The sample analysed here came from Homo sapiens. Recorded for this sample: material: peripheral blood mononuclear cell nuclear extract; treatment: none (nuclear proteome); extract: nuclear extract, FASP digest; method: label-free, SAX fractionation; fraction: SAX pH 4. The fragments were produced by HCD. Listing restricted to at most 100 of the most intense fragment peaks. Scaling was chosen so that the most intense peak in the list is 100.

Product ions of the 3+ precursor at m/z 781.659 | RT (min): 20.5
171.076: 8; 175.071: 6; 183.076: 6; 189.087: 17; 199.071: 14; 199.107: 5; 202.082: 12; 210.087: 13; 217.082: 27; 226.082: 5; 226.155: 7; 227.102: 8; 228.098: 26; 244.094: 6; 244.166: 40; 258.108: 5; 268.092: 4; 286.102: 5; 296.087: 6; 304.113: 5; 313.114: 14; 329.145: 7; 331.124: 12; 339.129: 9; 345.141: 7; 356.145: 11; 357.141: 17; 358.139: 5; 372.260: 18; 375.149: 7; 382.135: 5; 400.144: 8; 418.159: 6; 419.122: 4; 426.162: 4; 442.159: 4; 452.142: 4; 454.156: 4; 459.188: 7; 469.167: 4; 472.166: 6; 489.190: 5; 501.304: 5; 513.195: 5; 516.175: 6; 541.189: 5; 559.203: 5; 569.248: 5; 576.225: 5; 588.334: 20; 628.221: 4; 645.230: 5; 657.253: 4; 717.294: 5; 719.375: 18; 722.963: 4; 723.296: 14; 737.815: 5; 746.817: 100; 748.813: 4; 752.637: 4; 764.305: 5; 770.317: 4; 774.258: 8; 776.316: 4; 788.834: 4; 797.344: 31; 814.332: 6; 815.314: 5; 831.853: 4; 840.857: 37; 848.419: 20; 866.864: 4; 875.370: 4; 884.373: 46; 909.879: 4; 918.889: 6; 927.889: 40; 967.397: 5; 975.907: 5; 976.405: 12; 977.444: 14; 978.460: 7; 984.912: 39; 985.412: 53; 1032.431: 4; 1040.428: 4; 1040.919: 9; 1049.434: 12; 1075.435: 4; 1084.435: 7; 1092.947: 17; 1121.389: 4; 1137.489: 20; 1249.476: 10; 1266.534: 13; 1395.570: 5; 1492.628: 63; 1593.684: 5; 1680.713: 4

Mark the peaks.
y12^2 = 746.817, y12 = 1492.628, y17^2 iso1 = 985.412, y15^2 = 884.373, y16^2 = 927.889, y2 = 244.166, y17^2 = 984.912, y14^2 = 840.857, y13^2 = 797.344, int(SE) = 217.082, b3-H2O = 228.098, y7 = 848.419, y5 = 588.334, y9 = 1137.489, y3 = 372.260, y6 = 719.375, y19^2 = 1092.947, b4-H2O = 357.141, int(ST) = 189.087, int(SE-H2O) = 199.071, int(SEN-H2O) = 313.114, y10 = 1266.534, int(SEN) = 331.124, int(NS) = 202.082, y17-NH3^2 = 976.405, y18^2 = 1049.434, int(PEE) = 356.145, y18-NH3^2 = 1040.919, int(PE) = 227.102, int(PEEC[Carbamidomethyl]EE) = 774.258, int(ST-H2O) = 171.076, y19-NH3^2 = 1084.435, y2-H2O = 226.155, b4 = 375.149, int(EN) = 244.094, int(SSEN) = 418.159, int(PEEC[Carbamidomethyl]) = 516.175, b5-NH3 = 472.166, int(SS) = 175.071, y16-H2O^2 = 918.889, int(SSE-H2O) = 286.102, y12-H2O^2 = 737.815, b5 = 489.190, y11 = 1395.570, int(EN-H2O) = 226.082, b6 = 576.225, y4 = 501.304, y13 = 1593.684, y17-H2O^2 = 975.907, y9^2 = 569.248, int(SSE) = 304.113, b6-NH3 = 559.203, int(TP) = 199.107, y14 = 1680.713, y15-H2O^2 = 875.370, int(EEC[Carbamidomethyl]) = 419.122, y18-H2O^2 = 1040.428, y13-NH3^2 = 788.834, y14-H2O^2 = 831.853

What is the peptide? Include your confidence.
ASSENSSSTPEEC[Carbamidomethyl]EEMSEKPK, 0.99

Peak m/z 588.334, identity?
It is y5 at m/z 588.334: the last 5 residues (SEKPK), charge 1+.

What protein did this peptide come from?
Nucleolar protein 56 (NOP56, O00567), residues 460 to 480.

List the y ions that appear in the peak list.
y2, y3, y4, y5, y6, y7, y9, y10, y11, y12, y13, y14, y15, y16, y17, y18 and y19.

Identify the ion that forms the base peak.
m/z 746.817 is y12^2: the last 12 residues (PEECEEMSEKPK), charge 2+.